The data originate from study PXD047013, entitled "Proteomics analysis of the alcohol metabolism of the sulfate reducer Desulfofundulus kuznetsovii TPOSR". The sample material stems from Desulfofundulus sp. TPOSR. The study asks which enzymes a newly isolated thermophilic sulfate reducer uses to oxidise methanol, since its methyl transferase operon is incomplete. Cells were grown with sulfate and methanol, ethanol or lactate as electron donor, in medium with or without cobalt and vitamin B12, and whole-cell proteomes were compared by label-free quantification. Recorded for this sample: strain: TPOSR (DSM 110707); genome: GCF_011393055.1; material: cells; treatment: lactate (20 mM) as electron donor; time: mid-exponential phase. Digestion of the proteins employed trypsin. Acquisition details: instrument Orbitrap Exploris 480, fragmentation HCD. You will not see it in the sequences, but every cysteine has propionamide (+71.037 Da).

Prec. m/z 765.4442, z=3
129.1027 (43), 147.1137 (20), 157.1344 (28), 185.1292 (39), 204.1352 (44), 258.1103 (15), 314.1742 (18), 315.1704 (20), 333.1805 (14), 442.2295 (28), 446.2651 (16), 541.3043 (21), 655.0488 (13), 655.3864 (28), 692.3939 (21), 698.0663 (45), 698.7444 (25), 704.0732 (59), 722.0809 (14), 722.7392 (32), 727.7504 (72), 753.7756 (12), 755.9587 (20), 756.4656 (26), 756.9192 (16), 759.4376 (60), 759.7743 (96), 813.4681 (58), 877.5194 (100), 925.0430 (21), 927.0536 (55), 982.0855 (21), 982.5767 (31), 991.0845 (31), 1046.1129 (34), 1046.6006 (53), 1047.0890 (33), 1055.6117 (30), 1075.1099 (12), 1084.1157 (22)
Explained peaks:
147.1137,y1
204.1352,y2
333.1805,y3
446.2651,y4
755.9587,y13++
813.4681,y14++
877.5194,y15++
927.0536,y16++
991.0845,y17++
1055.6117,y18++
704.0732,y18+++
727.7504,y19+++
185.1292,b2
314.1742,b3
442.2295,b4
541.3043,b5
925.0430,b16++
1046.1129,b18++
129.1027,y1-H2O
315.1704,y3-H2O
982.0855,y17-H2O++
982.5767,y17-NH3++
1046.6006,y18-H2O++
1047.0890,y18-NH3++
157.1344,a2
759.4376,precursor-H2O+++
759.7743,precursor-NH3+++
258.1103,EQ internal
756.4656,y13++ isotope
Candidate: LAEQVKDLSIIERQPKLEGK
Confidence in the match: firm
Modifications: none
Formula: C101H176N28O32
Calculated mass: 2293.3005 Da
Error: +4.5 ppm
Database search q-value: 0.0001
Protein: Translation initiation factor IF-3 (infC, A0A1M6F777)
Residues whose order the peaks leave open: L8-K16